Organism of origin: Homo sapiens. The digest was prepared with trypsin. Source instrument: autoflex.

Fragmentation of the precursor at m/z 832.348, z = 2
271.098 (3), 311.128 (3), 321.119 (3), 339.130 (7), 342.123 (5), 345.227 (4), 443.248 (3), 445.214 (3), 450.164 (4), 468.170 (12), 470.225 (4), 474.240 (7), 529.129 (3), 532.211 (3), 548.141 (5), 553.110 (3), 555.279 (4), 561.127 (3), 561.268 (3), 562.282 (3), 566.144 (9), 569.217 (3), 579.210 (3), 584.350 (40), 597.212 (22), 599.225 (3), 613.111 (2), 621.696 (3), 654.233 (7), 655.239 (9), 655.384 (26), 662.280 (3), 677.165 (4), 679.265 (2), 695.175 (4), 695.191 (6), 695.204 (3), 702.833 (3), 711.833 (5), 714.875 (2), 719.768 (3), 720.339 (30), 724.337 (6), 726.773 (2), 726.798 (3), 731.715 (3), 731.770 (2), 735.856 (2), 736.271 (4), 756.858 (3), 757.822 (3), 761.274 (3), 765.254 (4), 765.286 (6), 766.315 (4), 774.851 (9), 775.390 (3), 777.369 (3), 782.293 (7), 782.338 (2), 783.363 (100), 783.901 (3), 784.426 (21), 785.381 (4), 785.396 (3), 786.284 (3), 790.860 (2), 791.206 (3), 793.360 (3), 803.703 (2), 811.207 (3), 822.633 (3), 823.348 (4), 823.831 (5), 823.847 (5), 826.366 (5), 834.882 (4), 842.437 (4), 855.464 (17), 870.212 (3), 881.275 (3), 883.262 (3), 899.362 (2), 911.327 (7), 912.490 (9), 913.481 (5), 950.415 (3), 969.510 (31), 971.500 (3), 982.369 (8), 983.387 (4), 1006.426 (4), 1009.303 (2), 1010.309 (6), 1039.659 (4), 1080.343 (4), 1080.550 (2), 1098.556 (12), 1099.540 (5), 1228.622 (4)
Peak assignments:
345.23 → y_3 +GIR
584.35 → y_6 +PAA
655.38 → y_7 +A
784.43 → y_8 +E
855.46 → y_9 +A
912.49 → y_10 +G
969.51 → y_11 +G
1098.56 → y_12 +E
720.34 → y_15²⁺ +PDE
566.14 → b_5
695.19 → b_6 +E
1009.30 → b_10
1080.34 → b_11 +A
1080.55 → y_12-H2O
711.83 → y_15-NH3²⁺
339.13 → b_4-H3PO4
468.17 → b_5-H3PO4
548.14 → b_5-H2O
597.21 → b_6-H3PO4
654.23 → b_7-H3PO4
782.29 → b_9-H3PO4
911.33 → b_10-H3PO4
982.37 → b_11-H3PO4
783.36 → precursor-H3PO4²⁺
823.35 → precursor-H2O²⁺
823.83 → precursor-NH3²⁺
823.85 → precursor-H2O²⁺+i
Best match: GS(ph)PDEEGGAEAPAAGIR, probability 99%
Share of listed intensity explained: 61%
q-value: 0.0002
Protein's organism: Homo sapiens
Order not fixed by the main ion series: G1-S2, P3-E5, P12-A14, G15-R17